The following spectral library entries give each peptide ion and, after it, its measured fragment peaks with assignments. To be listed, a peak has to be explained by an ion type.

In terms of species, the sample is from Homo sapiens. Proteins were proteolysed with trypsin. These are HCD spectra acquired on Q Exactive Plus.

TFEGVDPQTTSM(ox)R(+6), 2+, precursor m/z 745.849
181.139 <5>[y1+] 187.072 <7>[internal EG] 221.129 <100>[a2+] 226.119 <4>[internal PQ] 231.113 <3>[b2-H2O+] 249.124 <49>[b2+] 268.129 <4>[internal EGV-H2O] 277.118 <8>[internal FE] 286.141 <2>[internal EGV] 334.140 <5>[internal FEG]
360.155 <3>[b3-H2O+] 369.178 <3>[internal GVDP] 378.166 <9>[b3+] 401.167 <8>[internal EGVD] 415.205 <5>[y3+] 417.178 <5>[b4-H2O+] 421.710 <14>[y7++] 435.187 <10>[b4+] 452.256 <3>[y4-CH4SO+] 506.260 <5>[a5+]
516.250 <9>[y4+] 534.259 <3>[b5+] 553.301 <4>[y5-CH4SO+] 617.304 <8>[y5+] 631.278 <3>[b6-H2O+] 649.288 <3>[b6+] 727.349 <3>[y6-H2O+] 778.416 <77>[y7-CH4SO+] 825.392 <3>[y7-NH3+] 842.414 <84>[y7+]
893.443 <28>[y8-CH4SO+] 957.442 <32>[y8+] 992.514 <4>[y9-CH4SO+] 1049.533 <20>[y10-CH4SO+] 1056.508 <5>[y9+] 1113.531 <18>[y10+] 1178.578 <16>[y11-CH4SO+] 1242.577 <16>[y11+]
Confidence: near certain

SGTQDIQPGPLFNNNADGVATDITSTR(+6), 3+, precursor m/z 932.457
226.120 <8>[internal QP] 244.093 <12>[internal QD] 356.156 <14>[b4-H2O+] 365.218 <10>[internal PGPL] 369.223 <9>[y3+] 374.168 <7>[b4+] 387.188 <8>[internal VATD] 470.267 <25>[y4+] 471.185 <25>[b5-H2O+] 489.195 <32>[b5+]
512.287 <13>[internal PGPLF] 574.285 <12>[a6+] 583.353 <30>[y5+] 584.261 <19>[b6-H2O+] 602.274 <25>[b6+] 626.332 <7>[internal PGPLFN] 698.376 <18>[y6+] 712.328 <23>[b7-H2O+] 730.336 <20>[b7+] 799.426 <28>[y7+]
870.463 <100>[y8+] 884.417 <7>[b9+] 926.452 <7>[precursor-H2O+++] 956.479 <7>[y18++] 969.531 <13>[y9+] 1025.011 <24>[y20-NH3++] 1026.553 <56>[y10+] 1033.520 <66>[y20++] 1088.551 <9>[y21-H2O++] 1123.579 <7>[y11-H2O+]
1141.582 <48>[y11+] 1212.622 <25>[y12+] 1326.661 <13>[y13+] 1554.734 <13>[y15+] 1701.795 <8>[y16+]
Confidence: near certain

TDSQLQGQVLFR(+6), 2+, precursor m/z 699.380
181.139 <19>[y1+] 189.087 <17>[a2+] 198.088 <5>[internal SQ-H2O] 216.098 <32>[internal SQ] 217.082 <42>[b2+] 242.151 <5>[internal QL] 285.157 <4>[internal GQV] 286.104 <8>[b3-H2O+] 304.112 <8>[b3+] 311.179 <5>[y2-NH3+]
328.208 <17>[y2+] 329.180 <7>[internal SQL] 414.162 <20>[b4-H2O+] 432.173 <14>[b4+] 441.292 <21>[y3+] 517.262 <5>[a5+] 527.246 <6>[b5-H2O+] 540.362 <16>[y4+] 545.257 <8>[b5+] 668.422 <7>[y5+]
725.441 <88>[y6+] 836.474 <19>[y7-NH3+] 853.500 <100>[y7+] 949.557 <5>[y8-NH3+] 966.584 <70>[y8+] 1094.649 <9>[y9+] 1164.651 <5>[y10-NH3+] 1181.677 <13>[y10+]
Confidence: near certain